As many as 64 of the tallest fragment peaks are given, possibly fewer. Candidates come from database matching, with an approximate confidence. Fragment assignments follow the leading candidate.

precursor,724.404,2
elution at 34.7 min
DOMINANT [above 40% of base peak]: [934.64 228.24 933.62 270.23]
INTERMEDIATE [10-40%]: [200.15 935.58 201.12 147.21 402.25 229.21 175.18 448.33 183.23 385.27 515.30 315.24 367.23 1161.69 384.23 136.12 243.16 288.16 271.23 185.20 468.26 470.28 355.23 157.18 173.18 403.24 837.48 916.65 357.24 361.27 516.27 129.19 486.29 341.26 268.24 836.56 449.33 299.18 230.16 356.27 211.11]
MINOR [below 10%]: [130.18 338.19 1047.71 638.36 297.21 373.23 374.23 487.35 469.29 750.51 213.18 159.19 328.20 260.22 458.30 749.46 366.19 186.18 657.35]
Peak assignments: 361.27: y3 +TLK, 448.33: y4 +S, 749.46: y7 +TSL, 836.56: y8 +S, 933.62: y9 +P, 175.18: b2 +SS, 288.16: b3 +I, 402.25: b4 +N, 515.30: b5 +L, 129.19: y1-H2O, 157.18: b2-H2O, 270.23: b3-H2O, 384.23: b4-H2O, 385.27: b4-NH3, 147.21: y1 or a2, 260.22: y2 or a3
Hits: {"SSINLPSTSLSTLK": "99%"}
Modified residues: none | Molecular formula: C62H110N16O23 | Backbone bonds with an ion: 8 of 13 | Measured neutral mass: 1446.793 Da | Order not shown by the fragments: T8-L10, T12-K14

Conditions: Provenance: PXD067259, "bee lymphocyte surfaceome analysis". Origin (species): Apis mellifera. Sample details: material: hemocytes; extract: cell-surface tryptic shaving peptides. The proteins were cleaved with trypsin. Fragmentation was carried out by HCD, with Orbitrap Exploris 240 as the instrument. The fragment scans are low resolution (about ±0.5 m/z).